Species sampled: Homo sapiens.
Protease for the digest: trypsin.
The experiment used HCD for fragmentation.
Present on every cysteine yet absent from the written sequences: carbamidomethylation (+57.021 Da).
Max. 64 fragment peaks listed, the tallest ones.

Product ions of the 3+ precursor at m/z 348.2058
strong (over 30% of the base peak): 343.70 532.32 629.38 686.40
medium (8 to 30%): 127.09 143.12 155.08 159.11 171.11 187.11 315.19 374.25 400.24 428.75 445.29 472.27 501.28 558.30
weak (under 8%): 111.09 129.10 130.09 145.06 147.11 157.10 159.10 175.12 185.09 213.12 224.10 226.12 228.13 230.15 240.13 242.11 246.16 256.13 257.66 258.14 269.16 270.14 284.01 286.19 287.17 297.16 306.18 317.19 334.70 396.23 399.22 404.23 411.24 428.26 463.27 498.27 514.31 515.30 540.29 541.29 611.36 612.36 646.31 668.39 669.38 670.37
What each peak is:
147.11 y1
374.25 y3
445.29 y4
532.32 y5
629.38 y6
315.19 y6++
686.40 y7
343.70 y7++
400.24 y8++
428.75 y9++
472.27 y10++
187.11 b2
129.10 y1-H2O
130.09 y1-NH3
286.19 y2-NH3
428.26 y4-NH3
514.31 y5-H2O
515.30 y5-NH3
257.66 y5-H2O++
611.36 y6-H2O
306.18 y6-H2O++
668.39 y7-H2O
334.70 y7-H2O++
463.27 y10-H2O++
226.12 b3-H2O
159.11 a2
127.09 internal-GP-CO
143.12 internal-GI-CO
145.06 internal-SG
155.08 internal-GP
157.10 internal-PS-CO
171.11 internal-GI
185.09 internal-PS
224.10 internal-GPS-H2O
228.13 internal-GIG
240.13 internal-SGI-H2O
242.11 internal-GPS
256.13 internal-PSA
258.14 internal-SGI
Top hit: VSGIGPSAARK
How sure: 0.99
Other candidates: none
Mods: none
Monoisotopic mass: 1041.5931 Da
Matched intensity: 86%
Protein: DNA polymerase beta (POLB, P06746)
Species: Homo sapiens
Measured neutral mass: 1041.596 Da
Order not fixed by the main ion series: A9-R10